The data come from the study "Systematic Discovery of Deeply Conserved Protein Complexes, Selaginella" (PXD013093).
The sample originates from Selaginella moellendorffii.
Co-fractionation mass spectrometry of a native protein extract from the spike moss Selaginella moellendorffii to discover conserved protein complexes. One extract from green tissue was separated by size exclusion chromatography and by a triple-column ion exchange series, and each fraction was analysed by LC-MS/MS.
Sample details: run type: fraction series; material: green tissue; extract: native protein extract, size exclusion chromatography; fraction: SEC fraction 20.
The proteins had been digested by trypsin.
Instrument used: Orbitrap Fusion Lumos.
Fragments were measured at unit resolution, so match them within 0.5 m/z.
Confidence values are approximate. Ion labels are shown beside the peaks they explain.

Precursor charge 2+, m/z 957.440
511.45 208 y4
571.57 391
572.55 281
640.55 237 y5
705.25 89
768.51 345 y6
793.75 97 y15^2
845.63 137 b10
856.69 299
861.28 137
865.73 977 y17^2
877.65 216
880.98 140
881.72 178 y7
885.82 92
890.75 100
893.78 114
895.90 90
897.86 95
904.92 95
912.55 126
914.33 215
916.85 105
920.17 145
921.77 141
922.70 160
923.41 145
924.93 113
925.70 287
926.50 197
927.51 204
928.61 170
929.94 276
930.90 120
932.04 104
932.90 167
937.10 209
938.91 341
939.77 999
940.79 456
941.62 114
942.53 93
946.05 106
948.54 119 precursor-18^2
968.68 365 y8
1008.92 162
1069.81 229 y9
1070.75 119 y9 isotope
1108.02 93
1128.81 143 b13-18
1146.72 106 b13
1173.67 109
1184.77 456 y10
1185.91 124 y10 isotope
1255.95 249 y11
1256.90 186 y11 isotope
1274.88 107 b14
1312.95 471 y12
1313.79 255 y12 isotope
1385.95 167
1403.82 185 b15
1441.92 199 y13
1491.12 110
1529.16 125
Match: AIGSGSEGADTSLQESYNK [99%]
Modified residues: none; Formula: C78H124N22O34; Calculated mass: 1912.8650 Da; Explained intensity: 41%; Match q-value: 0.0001; Order not shown by the fragments: A1-I2, G3-S4, G5-S6, S16-K19